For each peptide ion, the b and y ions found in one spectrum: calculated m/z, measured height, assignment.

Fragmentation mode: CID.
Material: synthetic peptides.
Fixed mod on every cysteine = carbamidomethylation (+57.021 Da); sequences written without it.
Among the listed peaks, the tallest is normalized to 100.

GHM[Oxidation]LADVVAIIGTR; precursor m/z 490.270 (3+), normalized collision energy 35
167.098 1 y(3)++
175.119 2 y(1)
223.640 1 y(4)++
228.107 1 b(4)++
263.626 1 b(5)++
276.167 11 y(2)
280.182 3 y(5)++
315.700 6 y(6)++
321.139 1 b(6)++
333.188 82 y(3)
342.123 1 b(3)
365.235 4 y(7)++
370.673 4 b(7)++
414.769 6 y(8)++
420.208 27 b(8)++
446.272 29 y(4)
455.726 40 b(9)++
472.282 19 y(9)++
512.268 45 b(10)++
526.244 1 b(5)
559.356 16 y(5)
564.343 1 y(11)++
568.810 100 b(11)++
597.321 26 b(12)++
630.393 16 y(6)
641.271 2 b(6)
647.845 4 b(13)++
706.390 1 y(13)++
729.462 3 y(7)
740.340 3 b(7)
839.408 4 b(8)
910.445 5 b(9)
1023.529 3 b(10)

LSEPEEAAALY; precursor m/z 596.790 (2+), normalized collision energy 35
182.081 29 y(1)
201.123 1 b(2)
295.165 32 y(2)
330.166 4 b(3)
366.202 48 y(3)
427.219 2 b(4)
437.239 30 y(4)
508.277 35 y(5)
556.261 9 b(5)
637.319 6 y(6)
685.304 45 b(6)
756.341 38 b(7)
766.362 2 y(7)
827.378 100 b(8)
863.415 17 y(8)
898.415 71 b(9)
992.457 2 y(9)
1011.499 100 b(10)
1079.489 1 y(10)

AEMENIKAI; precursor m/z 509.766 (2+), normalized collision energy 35
201.087 12 b(2)
203.139 1 y(2)
222.663 1 y(4)++
332.127 2 b(3)
344.205 5 y(6)++
408.700 4 b(7)++
409.726 3 y(7)++
444.218 100 b(8)++
444.318 100 y(4)
461.170 7 b(4)
474.247 5 y(8)++
575.213 9 b(5)
687.404 44 y(6)
688.297 13 b(6)
816.392 1 b(7)
818.444 2 y(7)
887.429 1 b(8)

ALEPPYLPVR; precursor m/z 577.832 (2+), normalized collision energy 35
175.119 1 y(1)
185.128 3 b(2)
274.187 1 y(2)
314.171 4 b(3)
324.197 1 y(5)++
371.240 8 y(3)
372.724 5 y(6)++
411.224 1 b(4)
421.250 100 y(7)++
484.324 1 y(4)
485.771 9 y(8)++
508.277 1 b(5)
542.313 1 y(9)++
647.388 1 y(5)
671.340 1 b(6)
744.440 3 y(6)
784.424 2 b(7)
841.493 20 y(7)
881.477 1 b(8)
970.536 2 y(8)
980.545 1 b(9)
1083.620 1 y(9)

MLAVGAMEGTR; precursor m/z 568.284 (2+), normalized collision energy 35
175.119 5 y(1)
245.132 11 b(2)
276.167 29 y(2)
297.139 2 y(5)++
333.188 2 y(3)
361.169 6 y(7)++
415.237 41 b(4)
446.221 10 y(9)++
462.231 38 y(4)
472.259 7 b(5)
543.296 4 b(6)
593.271 7 y(5)
664.308 9 y(6)
674.336 8 b(7)
721.330 100 y(7)
803.379 5 b(8)
820.398 16 y(8)
860.400 24 b(9)
891.435 24 y(9)
961.448 18 b(10)
1004.519 3 y(10)

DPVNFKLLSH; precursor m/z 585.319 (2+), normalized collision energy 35
213.087 1 b(2)
243.109 3 y(2)
299.190 1 y(5)++
312.155 2 b(3)
356.193 1 y(3)
372.724 1 y(6)++
426.198 1 b(4)
429.745 2 y(7)++
464.269 1 b(8)++
469.277 2 y(4)
479.279 6 y(8)++
507.785 1 b(9)++
527.806 100 y(9)++
573.267 2 b(5)
597.372 3 y(5)
701.362 1 b(6)
744.440 5 y(6)
814.446 1 b(7)
858.483 12 y(7)
927.530 4 b(8)
957.552 2 y(8)
1014.562 4 b(9)
1054.604 1 y(9)

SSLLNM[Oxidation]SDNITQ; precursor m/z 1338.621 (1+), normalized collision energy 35
401.239 1 b(4)
475.251 1 y(4)
515.282 1 b(5)
590.278 1 y(5)
662.318 4 b(6)
677.310 3 y(6)
749.350 3 b(7)
824.345 8 y(7)
864.377 12 b(8)
938.388 16 y(8)
978.420 14 b(9)
1051.472 16 y(9)
1091.504 100 b(10)
1164.557 20 y(10)
1192.551 50 b(11)
1251.589 1 y(11)

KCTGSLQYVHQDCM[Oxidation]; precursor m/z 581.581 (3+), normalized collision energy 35
166.053 2 y(1)
224.105 1 b(4)++
289.133 1 b(2)
324.163 3 b(6)++
326.084 6 y(2)
353.618 4 y(5)++
388.192 10 b(7)++
390.181 2 b(3)
403.152 2 y(6)++
441.111 3 y(3)
447.202 2 b(4)
469.724 7 b(8)++
484.684 5 y(7)++
519.258 9 b(9)++
534.234 7 b(5)
548.713 12 y(8)++
587.787 2 b(10)++
605.255 1 y(9)++
647.318 7 b(6)
651.817 3 b(11)++
677.282 1 y(11)++
706.228 19 y(5)
709.330 34 b(12)++
775.377 9 b(7)
789.345 100 b(13)++
805.297 9 y(6)
807.821 8 y(13)++
938.440 2 b(8)
968.360 7 y(7)
1037.508 1 b(9)
1096.419 1 y(8)
1174.567 1 b(10)
1209.503 1 y(9)
1302.626 1 b(11)